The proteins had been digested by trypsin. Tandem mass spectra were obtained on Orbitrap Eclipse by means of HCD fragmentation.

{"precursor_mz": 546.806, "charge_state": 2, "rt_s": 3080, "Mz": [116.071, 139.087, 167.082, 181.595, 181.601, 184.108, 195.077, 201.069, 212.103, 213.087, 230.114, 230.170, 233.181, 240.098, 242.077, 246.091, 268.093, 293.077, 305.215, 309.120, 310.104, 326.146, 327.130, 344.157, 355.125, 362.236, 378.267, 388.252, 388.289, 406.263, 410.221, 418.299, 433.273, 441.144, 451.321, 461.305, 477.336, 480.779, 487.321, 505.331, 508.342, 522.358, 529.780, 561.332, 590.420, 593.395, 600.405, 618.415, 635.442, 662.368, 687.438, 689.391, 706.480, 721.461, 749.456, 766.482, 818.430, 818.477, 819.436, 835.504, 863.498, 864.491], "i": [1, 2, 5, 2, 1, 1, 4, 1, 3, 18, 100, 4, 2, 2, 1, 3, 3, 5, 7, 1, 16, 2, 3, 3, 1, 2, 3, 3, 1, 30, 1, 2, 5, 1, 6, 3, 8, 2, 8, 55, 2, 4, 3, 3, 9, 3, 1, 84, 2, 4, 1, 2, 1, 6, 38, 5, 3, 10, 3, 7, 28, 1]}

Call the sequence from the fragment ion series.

Neutral mass 1091.597 Da (precursor m/z 546.806, 2+).

b series (read from the N-terminus; start 1.007, a proton):
b1 406.263: +405.256 = T with the terminal +304.21
b2 505.331: +99.068 = V
b3 618.415: +113.084 = L/I
b4 749.456: +131.041 = M
b5 863.498: +114.042 = N
Last b -> MH+ - H2O (whole peptide): 211.10 = perhaps N + P (order unknown)

That gives (tmtpro)-TVLMN(211.10 Da); these steps do not settle the rest. Leu and Ile weigh the same, so both are written L.

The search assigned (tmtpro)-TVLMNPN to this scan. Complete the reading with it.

PN accounts for the 211.10 gap (calc. 211.096).
The whole peptide comes to 1091.597 Da, against 1091.597 measured.

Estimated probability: 98%
Identified fragments: 212.10 [y(2)-H2O]; 213.09 [y(2)-NH3]; 230.11 [y(2)]; 246.09 [internal MN]; 305.22 [intact tag]; 326.15 [y(3)-H2O]; 327.13 [y(3)-NH3]; 344.16 [y(3)]; 378.27 [a(1)]; 406.26 [b(1)]; 477.34 [a(2)]; 487.32 [b(2)-H2O]; 505.33 [b(2)]; 590.42 [a(3)]; 600.41 [b(3)-H2O]; 618.42 [b(3)]; 721.46 [a(4)]; 749.46 [b(4)]; 835.50 [a(5)]; 863.50 [b(5)]; 864.49 [b(5) isotope]